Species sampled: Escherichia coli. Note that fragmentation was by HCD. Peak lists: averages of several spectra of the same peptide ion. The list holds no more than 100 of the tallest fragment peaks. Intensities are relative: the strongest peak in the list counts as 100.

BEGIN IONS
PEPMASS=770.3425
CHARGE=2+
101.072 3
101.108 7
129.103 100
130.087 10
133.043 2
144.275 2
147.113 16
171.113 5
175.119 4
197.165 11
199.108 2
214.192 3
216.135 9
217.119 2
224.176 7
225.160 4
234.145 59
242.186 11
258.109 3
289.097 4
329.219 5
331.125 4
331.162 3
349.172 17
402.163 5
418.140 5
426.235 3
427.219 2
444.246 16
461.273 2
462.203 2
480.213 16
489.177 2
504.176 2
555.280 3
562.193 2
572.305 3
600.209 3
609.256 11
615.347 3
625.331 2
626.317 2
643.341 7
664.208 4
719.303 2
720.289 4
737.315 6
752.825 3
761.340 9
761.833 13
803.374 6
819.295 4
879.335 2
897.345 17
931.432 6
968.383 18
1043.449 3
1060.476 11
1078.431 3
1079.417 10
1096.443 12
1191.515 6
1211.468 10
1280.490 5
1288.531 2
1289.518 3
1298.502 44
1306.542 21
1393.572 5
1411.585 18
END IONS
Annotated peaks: 101.072 = immonium Q | 101.108 = a1 | 129.103 = y1-18 | 130.087 = y1-17 | 133.043 = immonium C(cam) | 147.113 = y1 | 214.192 = a2 | 216.135 = y2-18 | 217.119 = y2-17 | 224.176 = b2-18 | 225.160 = b2-17 | 234.145 = y2 | 242.186 = b2 | 258.109 = internal QE | 289.097 = internal C[+57.0215]Q | 329.219 = b3 | 331.125 = internal SDQ | 331.162 = y3-18 | 349.172 = y3 | 402.163 = internal SDQA | 418.140 = internal C[+57.0215]QE | 426.235 = b4-18 | 427.219 = b4-17 | 444.246 = b4 | 462.203 = y4-18 | 480.213 = y4 | 489.177 = internal AC[+57.0215]QE | 504.176 = internal QEMD | 555.280 = b5-17 | 572.305 = b5 | 609.256 = y5 | 615.347 = a6 | 625.331 = b6-18 | 626.317 = b6-17 | 643.341 = b6 | 719.303 = y6-18 | 720.289 = y6-17 | 737.315 = y6 | 761.340 = precursor-18^2 | 761.833 = precursor-17^2 | 803.374 = b7 | 879.335 = y7-18 | 897.345 = y7 | 931.432 = b8 | 968.383 = y8 | 1043.449 = b9-17 | 1060.476 = b9 | 1078.431 = y9-18 | 1079.417 = y9-17 | 1096.443 = y9 | 1191.515 = b10 | 1211.468 = y10 | 1280.490 = y11-18 | 1288.531 = b11-18 | 1289.518 = b11-17 | 1298.502 = y11 | 1306.542 = b11 | 1393.572 = b12 | 1411.585 = y12
Best hit: KLSDQAC[+57.0215]QEMDSK
ID confidence: 99%
Elemental formula: C60H102N18O25S2
Calculated mass: 1538.6705 Da
Matched intensity: 93%
Bonds covered: 12 of 12
Stretches of unproven order: none